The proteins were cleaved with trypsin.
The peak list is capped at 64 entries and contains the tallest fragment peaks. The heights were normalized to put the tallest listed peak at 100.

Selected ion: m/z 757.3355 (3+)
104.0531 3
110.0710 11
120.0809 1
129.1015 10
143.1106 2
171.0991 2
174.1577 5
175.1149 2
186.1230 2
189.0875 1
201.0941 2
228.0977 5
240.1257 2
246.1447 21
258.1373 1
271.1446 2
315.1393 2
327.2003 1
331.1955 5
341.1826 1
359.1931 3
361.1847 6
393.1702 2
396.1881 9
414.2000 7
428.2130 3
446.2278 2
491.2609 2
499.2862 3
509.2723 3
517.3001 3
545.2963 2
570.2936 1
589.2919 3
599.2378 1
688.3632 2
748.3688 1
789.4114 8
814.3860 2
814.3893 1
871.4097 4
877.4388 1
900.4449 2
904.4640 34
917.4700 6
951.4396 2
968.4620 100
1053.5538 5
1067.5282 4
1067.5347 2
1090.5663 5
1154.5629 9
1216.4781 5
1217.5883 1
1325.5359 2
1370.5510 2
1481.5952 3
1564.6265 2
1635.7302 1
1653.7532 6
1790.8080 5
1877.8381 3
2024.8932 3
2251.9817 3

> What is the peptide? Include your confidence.
MNFSHGSYEYHQTVLDN[Deamidated]AR, good

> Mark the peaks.
imm. M = 104.0531; imm. H = 110.0710; imm. F = 120.0809; y3 = 361.1847; y5 = 589.2919; b5-18 = 599.2378; y6 = 688.3632; y7 = 789.4114; y8-17 = 900.4449; y8 = 917.4700; b10 = 1216.4781; y10 = 1217.5883; b12 = 1481.5952; b13-18 = 1564.6265; y14-18 = 1635.7302; y14 = 1653.7532; y15 = 1790.8080; y16 = 1877.8381; y17 = 2024.8932

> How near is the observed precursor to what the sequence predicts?
Referenced to the computed m/z of 757.3359, the error is -0.5 ppm.

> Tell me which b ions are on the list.
b10 and b12.